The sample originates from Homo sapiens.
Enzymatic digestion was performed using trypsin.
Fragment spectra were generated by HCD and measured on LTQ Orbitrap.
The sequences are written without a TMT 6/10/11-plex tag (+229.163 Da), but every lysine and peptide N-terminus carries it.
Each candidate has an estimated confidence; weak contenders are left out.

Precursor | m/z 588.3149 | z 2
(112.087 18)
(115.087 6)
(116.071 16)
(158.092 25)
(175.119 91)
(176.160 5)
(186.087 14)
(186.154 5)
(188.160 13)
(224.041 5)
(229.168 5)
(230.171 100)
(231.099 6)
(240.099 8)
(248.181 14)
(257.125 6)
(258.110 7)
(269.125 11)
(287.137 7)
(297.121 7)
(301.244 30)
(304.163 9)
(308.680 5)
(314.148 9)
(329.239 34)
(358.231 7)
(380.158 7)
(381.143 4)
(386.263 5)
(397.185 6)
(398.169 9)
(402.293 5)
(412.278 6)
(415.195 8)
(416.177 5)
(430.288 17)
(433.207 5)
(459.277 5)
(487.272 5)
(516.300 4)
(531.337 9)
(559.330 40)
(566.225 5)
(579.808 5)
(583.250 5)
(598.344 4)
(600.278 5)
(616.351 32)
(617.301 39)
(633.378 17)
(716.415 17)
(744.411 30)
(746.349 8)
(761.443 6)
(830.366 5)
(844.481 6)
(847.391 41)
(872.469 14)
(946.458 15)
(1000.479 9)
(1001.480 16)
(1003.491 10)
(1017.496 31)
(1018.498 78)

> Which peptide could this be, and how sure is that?
VTEGQQER (confident)

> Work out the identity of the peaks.
230.171: cleaved tag, 175.119: y1, 847.391: y7, 559.330: b3, 617.301: y5, 329.239: b1, 616.351: b4, 301.244: a1, 744.411: b5, 158.092: y1-NH3, 112.087: immonium R-NH3, 430.288: b2, 716.415: a5, 186.087: internal GQ, 872.469: b6, 531.337: a3, 314.148: internal GQQ, 304.163: y2, 240.099: internal QE-H2O, 746.349: y6, 415.195: y3-NH3, 258.110: internal QE, 287.137: y2-NH3, 412.278: b2-H2O, 257.125: internal QQ, 231.099: internal TE, 600.278: y5-NH3, 402.293: a2, 830.366: y7-NH3, 416.177: internal TEGQ, 598.344: b4-H2O

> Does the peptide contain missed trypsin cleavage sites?
Zero.

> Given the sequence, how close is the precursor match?
theoretical_mz=588.3145; error=+0.6 ppm.

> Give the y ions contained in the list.
y1, y2, y5, y6 and y7.